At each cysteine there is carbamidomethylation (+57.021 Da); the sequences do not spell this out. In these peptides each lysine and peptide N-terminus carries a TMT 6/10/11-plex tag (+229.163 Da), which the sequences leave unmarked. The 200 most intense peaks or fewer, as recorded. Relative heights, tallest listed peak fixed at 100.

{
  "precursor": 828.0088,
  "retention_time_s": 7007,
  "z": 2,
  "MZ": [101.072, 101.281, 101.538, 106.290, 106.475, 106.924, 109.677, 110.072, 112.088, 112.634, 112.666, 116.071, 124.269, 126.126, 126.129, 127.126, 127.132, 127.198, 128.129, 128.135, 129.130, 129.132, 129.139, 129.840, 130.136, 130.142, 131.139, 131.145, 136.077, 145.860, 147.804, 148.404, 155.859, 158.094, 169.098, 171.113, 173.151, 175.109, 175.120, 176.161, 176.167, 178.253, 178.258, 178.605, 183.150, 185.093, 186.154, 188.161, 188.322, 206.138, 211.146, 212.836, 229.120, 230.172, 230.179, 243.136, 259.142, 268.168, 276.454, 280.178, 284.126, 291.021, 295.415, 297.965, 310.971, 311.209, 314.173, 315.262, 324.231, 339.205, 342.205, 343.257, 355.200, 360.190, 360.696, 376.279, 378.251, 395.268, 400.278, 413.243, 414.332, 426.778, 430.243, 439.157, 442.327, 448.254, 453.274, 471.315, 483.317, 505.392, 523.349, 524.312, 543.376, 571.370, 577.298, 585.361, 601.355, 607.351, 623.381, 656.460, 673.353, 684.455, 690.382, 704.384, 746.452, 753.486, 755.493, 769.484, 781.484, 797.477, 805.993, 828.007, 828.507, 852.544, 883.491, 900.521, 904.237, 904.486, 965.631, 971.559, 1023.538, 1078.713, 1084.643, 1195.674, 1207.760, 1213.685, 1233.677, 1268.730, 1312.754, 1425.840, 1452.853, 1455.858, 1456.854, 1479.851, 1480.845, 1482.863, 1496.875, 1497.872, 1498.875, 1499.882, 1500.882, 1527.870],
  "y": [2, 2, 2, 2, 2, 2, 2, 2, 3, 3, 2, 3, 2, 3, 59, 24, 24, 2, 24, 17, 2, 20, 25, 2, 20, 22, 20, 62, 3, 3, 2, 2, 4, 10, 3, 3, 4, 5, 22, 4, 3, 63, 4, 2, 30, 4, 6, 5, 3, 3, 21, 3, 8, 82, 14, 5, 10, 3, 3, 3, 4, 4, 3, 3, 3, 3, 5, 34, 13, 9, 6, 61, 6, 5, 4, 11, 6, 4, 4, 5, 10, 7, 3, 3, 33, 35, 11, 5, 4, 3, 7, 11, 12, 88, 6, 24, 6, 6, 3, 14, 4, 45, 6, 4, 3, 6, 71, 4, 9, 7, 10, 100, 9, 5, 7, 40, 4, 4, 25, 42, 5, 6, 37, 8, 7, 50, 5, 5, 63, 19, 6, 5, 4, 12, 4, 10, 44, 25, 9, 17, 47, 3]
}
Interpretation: LVEIAPILEATTR
Estimated confidence: 0.99
Elemental formula: C72[13C]4H132N17[15N]O22; Monoisotopic mass: 1653.9868 Da; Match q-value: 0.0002; Source protein: ATP phosphoribosyltransferase (hisG, B8FP18); Position in protein: 181-193; Taxon: Desulfitobacterium hafniense; Measured neutral mass: 1654.003 Da
Ions assigned: y1 +R = 175.12 | y4 +ATT = 448.25 | y5 +E = 577.30 | y6 +L = 690.38 | y8 +PI = 900.52 | y9 +A = 971.56 | y10 +I = 1084.64 | y11 +E = 1213.69 | y11++ = 607.35 | y12 +V = 1312.75 | b1 +L = 343.26 | b2 +V = 442.33 | b3 +E = 571.37 | b4 +I = 684.46 | b5 +A = 755.49 | b6 +P = 852.54 | b7 +I = 965.63 | b8 +L = 1078.71 | b9 +E = 1207.76 | y1-NH3 = 158.09 | y2-NH3 = 259.14 | y3-NH3 = 360.19 | y4-H2O = 430.24 | y6-NH3 = 673.35 | y8-NH3 = 883.49 | y11-H2O = 1195.67 | a1 = 315.26 | a2 = 414.33 | a3 = 543.38 | a4 = 656.46 | precursor++ = 828.01 | int AP = 169.10 | int PI-CO = 183.15 | int PI = 211.15 | int VE = 229.12 | int EI = 243.14 | int EIA = 314.17 | int PIL = 324.23 | int VEI = 342.21 | int IAPI = 395.27 | int VEIA = 413.24 | int PILE = 453.27 | int PILEA = 524.31 | imm(R-NH3) = 112.09 | tag ion = 230.17 | reporter = 126.13 | reporter = 126.13 | reporter = 127.13 | reporter = 127.13 | reporter = 128.13 | reporter = 128.14 | reporter = 129.13 | reporter = 129.13 | reporter = 129.14 | reporter = 130.14 | reporter = 130.14 | reporter = 131.14 | reporter = 131.15 | precursor++ isotope = 828.51

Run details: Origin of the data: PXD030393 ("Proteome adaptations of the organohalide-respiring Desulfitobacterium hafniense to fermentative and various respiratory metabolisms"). The sample material stems from Desulfitobacterium hafniense DCB-2. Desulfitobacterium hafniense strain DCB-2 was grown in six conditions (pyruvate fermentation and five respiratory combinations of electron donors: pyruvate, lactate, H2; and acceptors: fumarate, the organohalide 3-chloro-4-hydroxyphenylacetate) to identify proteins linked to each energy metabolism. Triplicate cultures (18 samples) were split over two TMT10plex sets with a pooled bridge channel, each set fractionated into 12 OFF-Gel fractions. Cleaved with trypsin. Precursors were fragmented using HCD; instrument: Orbitrap Fusion Lumos.